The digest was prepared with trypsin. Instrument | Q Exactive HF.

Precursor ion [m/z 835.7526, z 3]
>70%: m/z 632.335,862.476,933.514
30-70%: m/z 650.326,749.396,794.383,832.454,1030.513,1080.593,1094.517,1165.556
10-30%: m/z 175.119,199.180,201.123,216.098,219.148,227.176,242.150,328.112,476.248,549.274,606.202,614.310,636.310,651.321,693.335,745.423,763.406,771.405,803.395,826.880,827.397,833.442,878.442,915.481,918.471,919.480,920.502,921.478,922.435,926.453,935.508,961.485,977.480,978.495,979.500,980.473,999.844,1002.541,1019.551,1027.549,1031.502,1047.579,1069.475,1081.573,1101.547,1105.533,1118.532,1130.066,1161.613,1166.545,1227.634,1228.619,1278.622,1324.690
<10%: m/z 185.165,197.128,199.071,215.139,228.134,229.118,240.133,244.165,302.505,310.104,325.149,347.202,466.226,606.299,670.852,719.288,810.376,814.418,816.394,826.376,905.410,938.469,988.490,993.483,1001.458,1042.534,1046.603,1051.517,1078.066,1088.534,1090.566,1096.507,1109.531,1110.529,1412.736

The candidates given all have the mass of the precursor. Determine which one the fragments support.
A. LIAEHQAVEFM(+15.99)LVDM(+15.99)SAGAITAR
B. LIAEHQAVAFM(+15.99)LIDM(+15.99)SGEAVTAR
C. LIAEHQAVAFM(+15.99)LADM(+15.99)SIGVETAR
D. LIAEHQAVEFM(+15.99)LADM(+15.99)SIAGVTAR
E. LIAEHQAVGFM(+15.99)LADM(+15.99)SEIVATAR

C = LIAEHQAVAFM(+15.99)LADM(+15.99)SIGVETAR.

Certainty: 99%
What each peak is: 175.119 [y1] | 199.180 [a2] | 227.176 [b2] | 242.150 [int AVA] | 347.202 [y3] | 476.248 [y4] | 614.310 [b11^2] | 632.335 [y6] | 670.852 [b12^2] | 745.423 [y7] | 763.406 [b7] | 814.418 [precursor-64^3] | 832.454 [y8] | 862.476 [b8] | 933.514 [b9] | 961.485 [y9-18] | 979.500 [y9] | 1030.513 [y10-64] | 1031.502 [y19-17^2] | 1080.593 [b10] | 1094.517 [y10] | 1101.547 [y11-64] | 1165.556 [y11] | 1227.634 [b11] | 1278.622 [y12]